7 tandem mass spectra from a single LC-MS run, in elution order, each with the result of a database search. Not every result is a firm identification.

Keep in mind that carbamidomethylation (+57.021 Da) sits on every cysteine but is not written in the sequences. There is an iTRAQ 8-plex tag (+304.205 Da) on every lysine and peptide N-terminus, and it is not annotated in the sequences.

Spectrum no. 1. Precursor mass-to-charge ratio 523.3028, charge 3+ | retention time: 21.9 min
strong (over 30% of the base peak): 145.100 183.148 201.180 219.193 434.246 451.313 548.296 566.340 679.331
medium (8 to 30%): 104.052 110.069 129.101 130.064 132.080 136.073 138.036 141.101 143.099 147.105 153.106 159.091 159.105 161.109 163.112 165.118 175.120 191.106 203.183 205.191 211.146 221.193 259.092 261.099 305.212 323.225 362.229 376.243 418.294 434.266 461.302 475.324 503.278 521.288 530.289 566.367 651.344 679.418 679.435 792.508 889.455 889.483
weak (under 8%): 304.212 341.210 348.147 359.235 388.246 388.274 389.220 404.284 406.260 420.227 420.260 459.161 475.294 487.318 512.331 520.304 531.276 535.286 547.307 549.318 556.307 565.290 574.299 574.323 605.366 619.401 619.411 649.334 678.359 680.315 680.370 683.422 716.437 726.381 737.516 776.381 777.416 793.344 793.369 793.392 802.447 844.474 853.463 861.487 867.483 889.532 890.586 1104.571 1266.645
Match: ENMPLLDK
ID confidence: 0.90
Theoretical neutral mass: 1566.8901 Da
Assignments: 548.296 b2 | 451.313 y1 | 679.331 b3 | 434.246 b1 | 566.340 y2 | 305.212 whole tag | 651.344 a3 | 679.435 y3 | 104.052 Imm-M | 792.508 y4 | 889.483 b5 | 530.289 b2-H2O | 549.318 y2-NH3 | 520.304 a2 | 776.381 b4 | 406.260 a1 | 388.246 y4-NH3++ | 531.276 b2-NH3

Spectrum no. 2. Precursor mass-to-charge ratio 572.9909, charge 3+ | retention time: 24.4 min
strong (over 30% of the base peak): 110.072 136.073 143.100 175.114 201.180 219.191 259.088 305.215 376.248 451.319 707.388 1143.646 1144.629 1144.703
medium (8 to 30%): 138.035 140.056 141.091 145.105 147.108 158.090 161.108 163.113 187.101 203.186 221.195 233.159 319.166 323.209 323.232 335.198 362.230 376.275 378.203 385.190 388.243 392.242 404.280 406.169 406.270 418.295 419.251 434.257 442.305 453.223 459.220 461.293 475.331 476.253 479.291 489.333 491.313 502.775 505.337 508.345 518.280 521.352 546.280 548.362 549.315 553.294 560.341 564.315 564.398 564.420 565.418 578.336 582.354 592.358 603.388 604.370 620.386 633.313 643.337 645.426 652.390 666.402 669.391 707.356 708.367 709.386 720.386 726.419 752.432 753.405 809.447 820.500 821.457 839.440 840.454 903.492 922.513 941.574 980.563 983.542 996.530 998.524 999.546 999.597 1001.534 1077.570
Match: SRSSASAPSMK
ID confidence: 0.45
Alternative assignments: anything else, probability 0.55
Assignments: 451.319 y1 | 419.251 y5++ | 669.391 y3 | 392.242 b1 | 476.253 b7++ | 335.198 y3++ | 582.354 y2

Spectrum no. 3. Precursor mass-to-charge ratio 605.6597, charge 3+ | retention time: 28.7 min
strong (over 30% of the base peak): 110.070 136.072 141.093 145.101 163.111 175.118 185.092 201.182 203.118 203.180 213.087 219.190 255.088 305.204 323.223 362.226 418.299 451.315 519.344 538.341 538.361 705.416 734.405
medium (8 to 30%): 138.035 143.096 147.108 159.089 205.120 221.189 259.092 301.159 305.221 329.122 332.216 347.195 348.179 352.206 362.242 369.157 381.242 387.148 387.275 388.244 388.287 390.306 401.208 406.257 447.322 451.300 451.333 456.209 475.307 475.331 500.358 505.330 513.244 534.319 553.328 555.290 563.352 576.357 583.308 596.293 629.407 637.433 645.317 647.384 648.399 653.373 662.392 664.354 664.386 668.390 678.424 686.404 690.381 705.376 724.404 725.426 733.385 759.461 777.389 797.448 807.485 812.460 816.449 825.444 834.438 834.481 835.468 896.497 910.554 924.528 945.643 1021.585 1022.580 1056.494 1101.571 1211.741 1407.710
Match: unknown

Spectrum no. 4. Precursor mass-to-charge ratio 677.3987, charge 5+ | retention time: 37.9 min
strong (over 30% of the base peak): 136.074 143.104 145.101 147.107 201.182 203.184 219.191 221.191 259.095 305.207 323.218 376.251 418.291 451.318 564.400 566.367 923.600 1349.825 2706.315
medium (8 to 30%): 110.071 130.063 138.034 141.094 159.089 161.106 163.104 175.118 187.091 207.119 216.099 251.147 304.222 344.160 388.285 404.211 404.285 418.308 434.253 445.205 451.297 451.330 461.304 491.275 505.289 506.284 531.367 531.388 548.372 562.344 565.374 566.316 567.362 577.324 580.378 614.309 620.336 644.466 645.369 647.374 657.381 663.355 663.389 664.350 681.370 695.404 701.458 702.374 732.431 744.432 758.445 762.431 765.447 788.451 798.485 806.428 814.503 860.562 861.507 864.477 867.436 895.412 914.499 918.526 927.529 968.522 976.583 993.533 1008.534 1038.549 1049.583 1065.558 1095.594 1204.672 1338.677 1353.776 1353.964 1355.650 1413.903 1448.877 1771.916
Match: no peptide assigned

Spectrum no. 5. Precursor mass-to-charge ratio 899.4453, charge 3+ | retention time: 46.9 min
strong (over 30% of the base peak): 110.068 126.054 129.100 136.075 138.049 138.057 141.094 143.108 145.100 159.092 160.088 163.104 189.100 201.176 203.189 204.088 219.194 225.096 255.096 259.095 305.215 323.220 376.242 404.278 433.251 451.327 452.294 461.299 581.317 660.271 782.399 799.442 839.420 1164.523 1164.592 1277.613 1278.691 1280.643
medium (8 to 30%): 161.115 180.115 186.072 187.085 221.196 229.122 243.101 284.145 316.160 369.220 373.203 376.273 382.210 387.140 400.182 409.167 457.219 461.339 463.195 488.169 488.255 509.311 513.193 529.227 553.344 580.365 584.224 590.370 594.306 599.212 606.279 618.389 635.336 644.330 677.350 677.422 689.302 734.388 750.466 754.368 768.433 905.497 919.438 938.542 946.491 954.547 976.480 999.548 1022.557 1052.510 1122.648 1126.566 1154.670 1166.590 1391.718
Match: unknown

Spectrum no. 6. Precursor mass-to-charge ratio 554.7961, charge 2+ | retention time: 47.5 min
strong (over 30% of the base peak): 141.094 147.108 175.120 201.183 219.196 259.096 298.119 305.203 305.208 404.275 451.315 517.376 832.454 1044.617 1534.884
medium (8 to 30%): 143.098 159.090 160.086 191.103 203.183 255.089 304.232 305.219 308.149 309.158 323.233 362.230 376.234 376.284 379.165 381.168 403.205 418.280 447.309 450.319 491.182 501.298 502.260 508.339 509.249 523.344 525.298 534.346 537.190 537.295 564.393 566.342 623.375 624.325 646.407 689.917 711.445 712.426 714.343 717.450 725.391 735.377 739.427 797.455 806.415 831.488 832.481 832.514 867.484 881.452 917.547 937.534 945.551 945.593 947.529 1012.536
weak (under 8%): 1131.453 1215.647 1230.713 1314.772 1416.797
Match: not identified

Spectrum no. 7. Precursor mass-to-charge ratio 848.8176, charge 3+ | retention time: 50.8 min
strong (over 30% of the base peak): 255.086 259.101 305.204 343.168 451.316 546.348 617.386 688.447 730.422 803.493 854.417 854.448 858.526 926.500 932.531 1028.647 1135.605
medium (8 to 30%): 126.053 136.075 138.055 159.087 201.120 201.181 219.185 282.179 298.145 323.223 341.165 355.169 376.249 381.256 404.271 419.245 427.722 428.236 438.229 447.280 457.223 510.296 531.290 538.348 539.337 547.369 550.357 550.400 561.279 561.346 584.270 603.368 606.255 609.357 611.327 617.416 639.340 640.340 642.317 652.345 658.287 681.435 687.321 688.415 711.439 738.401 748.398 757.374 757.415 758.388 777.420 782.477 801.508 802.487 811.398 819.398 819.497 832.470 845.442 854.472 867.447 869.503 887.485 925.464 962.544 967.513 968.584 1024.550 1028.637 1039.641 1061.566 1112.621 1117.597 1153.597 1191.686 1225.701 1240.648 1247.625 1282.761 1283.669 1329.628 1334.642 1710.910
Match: unidentified

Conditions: The sample material stems from Arachis hypogaea. Sample conditions: run type: fraction series; material: shell; extract: high-pH reversed-phase peptide fraction; itraq channels: mixed treatment conditions. Enzyme: trypsin. Measurements were performed with TripleTOF 5600 as the instrument.